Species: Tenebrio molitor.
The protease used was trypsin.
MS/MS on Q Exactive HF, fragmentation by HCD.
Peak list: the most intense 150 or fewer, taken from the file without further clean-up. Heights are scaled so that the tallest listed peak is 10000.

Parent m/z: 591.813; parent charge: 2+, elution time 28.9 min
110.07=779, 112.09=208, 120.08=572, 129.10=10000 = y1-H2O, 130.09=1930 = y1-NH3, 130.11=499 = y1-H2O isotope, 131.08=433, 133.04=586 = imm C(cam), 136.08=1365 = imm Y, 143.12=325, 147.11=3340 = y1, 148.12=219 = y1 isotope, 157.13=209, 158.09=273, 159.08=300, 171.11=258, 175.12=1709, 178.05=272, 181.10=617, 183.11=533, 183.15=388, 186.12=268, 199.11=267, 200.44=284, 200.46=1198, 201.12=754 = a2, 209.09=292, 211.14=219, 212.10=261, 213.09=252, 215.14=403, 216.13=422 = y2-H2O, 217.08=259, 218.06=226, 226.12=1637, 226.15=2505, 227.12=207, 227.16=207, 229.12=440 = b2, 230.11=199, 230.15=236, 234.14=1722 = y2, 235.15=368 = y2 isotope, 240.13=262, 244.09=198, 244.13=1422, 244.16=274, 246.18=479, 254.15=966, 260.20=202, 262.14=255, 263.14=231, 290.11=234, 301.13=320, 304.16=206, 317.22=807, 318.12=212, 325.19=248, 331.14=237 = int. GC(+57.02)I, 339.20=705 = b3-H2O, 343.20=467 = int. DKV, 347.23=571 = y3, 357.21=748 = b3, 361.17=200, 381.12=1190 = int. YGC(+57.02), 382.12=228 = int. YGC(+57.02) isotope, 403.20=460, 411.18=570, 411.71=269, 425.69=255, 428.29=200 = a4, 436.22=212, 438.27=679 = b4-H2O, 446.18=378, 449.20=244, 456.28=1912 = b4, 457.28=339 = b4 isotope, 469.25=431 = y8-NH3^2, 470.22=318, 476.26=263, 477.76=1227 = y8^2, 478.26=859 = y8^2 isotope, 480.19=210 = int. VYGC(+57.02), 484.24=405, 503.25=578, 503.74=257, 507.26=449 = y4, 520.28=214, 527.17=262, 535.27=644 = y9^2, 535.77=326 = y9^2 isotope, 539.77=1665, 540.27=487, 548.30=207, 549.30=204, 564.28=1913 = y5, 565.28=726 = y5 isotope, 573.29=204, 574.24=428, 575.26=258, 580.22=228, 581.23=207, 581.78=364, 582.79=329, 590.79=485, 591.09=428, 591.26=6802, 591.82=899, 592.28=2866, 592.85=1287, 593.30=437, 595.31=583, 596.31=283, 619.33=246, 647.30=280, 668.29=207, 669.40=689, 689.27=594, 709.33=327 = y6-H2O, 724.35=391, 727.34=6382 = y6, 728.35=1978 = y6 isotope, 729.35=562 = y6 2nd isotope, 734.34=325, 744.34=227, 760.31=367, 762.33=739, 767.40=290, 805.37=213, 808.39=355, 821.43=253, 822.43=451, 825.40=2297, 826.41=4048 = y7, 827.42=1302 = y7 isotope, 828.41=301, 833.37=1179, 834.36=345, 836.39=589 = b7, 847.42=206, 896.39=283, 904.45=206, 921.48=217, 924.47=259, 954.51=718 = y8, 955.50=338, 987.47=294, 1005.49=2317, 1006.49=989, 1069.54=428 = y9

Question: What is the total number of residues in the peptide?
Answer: 10 residues.

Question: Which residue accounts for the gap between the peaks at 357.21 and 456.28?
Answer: Spacing 99.07 -> valine (V), residue mass 99.07.

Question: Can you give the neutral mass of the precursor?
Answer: The neutral mass is 1181.611 Da, from (m/z − 1.00728) × 2.

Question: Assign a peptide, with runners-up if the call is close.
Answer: LDKVYGC(+57.02)ISK
Est. probability: 99%
Could also be: none

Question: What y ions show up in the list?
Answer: y1, y2, y3, y4, y5, y6, y7, y8 and y9.